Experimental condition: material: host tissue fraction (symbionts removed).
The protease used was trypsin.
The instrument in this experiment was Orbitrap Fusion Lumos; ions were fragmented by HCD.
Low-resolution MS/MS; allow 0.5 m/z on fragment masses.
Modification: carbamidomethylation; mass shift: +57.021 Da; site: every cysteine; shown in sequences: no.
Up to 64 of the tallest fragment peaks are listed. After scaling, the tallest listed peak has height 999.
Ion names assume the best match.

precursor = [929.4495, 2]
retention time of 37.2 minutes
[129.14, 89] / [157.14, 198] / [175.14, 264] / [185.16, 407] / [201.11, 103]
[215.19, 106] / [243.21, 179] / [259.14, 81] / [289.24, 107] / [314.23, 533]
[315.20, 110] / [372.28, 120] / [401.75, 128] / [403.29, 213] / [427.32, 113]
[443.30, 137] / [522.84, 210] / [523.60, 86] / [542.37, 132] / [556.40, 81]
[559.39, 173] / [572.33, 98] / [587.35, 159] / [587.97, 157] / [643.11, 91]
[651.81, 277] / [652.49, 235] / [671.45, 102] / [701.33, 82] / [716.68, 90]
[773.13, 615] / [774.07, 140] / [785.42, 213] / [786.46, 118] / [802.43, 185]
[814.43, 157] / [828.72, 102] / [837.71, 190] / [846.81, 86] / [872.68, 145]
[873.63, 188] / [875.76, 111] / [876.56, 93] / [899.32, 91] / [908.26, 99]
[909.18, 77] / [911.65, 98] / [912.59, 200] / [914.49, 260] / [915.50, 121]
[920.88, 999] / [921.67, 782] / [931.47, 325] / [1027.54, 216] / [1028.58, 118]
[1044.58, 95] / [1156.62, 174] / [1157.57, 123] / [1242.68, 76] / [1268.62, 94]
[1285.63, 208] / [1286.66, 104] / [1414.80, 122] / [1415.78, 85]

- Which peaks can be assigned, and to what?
  - 175.14: y_1 +R
- 289.24: y_2 +N
- 403.29: y_3 +N
- 559.39: y_4 +R
- 802.43: y_6 +NE
- 931.47: y_7 +E
- 1044.58: y_8 +L
- 522.84: y_8(2+)
- 587.35: y_9(2+) +E
- 651.81: y_10(2+) +E
- 773.13: y_12(2+) +LE
- 837.71: y_13(2+) +E
- 185.16: b_2 +IA
- 314.23: b_3 +E
- 427.32: b_4 +L
- 556.40: b_5 +E
- 814.43: b_7 +EE
- 542.37: y_4-NH3
- 671.45: y_5-NH3
- 914.49: y_7-NH3
- 1027.54: y_8-NH3
- 1285.63: y_10-NH3
- 157.14: a_2 or y_1-H2O
- 785.42: y_6-NH3 or b_13(2+)
- 920.88: precursor-H2O(2+)
- 915.50: y_7-NH3+i
- 1028.58: y_8-NH3+i
- 1286.66: y_10-NH3+i

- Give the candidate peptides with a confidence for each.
  IAELEEELENERNNR - 0.99

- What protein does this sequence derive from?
  Myosin heavy chain (A0A913XA98), residues 1101 to 1115 (shared; other genes: 1).

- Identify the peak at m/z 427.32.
  m/z 427.32 is identified as b_4, representing the first 4 residues (IAEL), charge 1+.

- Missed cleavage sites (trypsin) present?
  The count is 1, after R12.